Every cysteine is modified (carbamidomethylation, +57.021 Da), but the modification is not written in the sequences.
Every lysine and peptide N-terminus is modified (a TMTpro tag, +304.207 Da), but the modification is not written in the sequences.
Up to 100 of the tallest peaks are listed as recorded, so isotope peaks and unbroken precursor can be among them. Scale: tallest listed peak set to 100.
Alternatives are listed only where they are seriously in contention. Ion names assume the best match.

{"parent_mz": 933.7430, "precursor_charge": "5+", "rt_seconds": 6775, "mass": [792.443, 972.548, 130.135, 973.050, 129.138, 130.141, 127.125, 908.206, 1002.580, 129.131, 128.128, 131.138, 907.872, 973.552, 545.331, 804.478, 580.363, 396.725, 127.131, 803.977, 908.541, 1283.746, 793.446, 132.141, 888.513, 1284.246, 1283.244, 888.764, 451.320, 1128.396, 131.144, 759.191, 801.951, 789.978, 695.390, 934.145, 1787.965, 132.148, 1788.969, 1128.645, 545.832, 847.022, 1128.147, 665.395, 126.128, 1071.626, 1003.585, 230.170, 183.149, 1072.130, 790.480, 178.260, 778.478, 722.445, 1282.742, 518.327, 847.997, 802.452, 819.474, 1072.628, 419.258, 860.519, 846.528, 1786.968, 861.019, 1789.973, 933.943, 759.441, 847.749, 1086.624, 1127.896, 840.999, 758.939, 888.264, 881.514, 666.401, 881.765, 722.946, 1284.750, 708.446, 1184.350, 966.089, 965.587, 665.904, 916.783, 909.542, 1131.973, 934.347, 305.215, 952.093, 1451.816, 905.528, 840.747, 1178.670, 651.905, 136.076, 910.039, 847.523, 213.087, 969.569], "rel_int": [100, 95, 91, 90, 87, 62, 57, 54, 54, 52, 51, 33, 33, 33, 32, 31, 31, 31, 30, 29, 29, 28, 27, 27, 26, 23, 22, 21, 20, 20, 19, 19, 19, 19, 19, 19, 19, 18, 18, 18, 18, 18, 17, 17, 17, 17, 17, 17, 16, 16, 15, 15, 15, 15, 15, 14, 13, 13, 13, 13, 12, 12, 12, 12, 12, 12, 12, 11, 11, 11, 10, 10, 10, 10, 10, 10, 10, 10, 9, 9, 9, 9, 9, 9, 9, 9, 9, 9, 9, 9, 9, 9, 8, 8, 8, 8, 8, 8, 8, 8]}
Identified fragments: y1 451.320 | y2 580.363 | y3 695.390 | y4 792.443 | y4²⁺ 396.725 | y5 905.528 | y6 1002.580 | y21³⁺ 907.872 | b1 419.258 | b2 518.327 | b3 665.395 | b4 778.478 | b12²⁺ 801.951 | b15²⁺ 972.548 | internal-PD 213.087 | immonium Y 136.076 | cleaved tag 305.215 | tag reporter 126.128 | tag reporter 127.125 | tag reporter 127.131 | tag reporter 128.128 | tag reporter 129.131 | tag reporter 129.138 | tag reporter 130.135 | tag reporter 130.141 | tag reporter 131.138 | tag reporter 131.144 | tag reporter 132.141 | tag reporter 132.148 | b3+i 666.401 | y4+i 793.446 | b12²⁺+i 802.452 | y21³⁺+i 908.206 | y21³⁺+2i 908.541 | b15²⁺+i 973.050 | b15²⁺+2i 973.552 | y6+i 1003.585
Best hit: NVFIIGATNRPDIIDPAILRPGRLDQLIYIPLPDEK
How sure: very strong
Mods: only the fixed ones
Precursor error: +1.5 ppm
Bonds covered: 12 of 35
Protein match: Transitional endoplasmic reticulum ATPase (Vcp, Q01853)
Organism: Mus musculus
Precursor neutral mass: 4663.679 Da
Residues whose order the peaks leave open: I5-D12, I13-D15, P16-I30

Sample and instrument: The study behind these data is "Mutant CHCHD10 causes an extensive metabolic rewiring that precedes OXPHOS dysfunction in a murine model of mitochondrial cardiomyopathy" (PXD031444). Sample origin: Mus musculus. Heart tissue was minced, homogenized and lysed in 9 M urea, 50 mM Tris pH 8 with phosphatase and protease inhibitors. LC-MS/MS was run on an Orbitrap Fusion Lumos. Recorded for this sample: material: heart. enzyme=trypsin. Instrument: Orbitrap Fusion Lumos; fragmentation: HCD.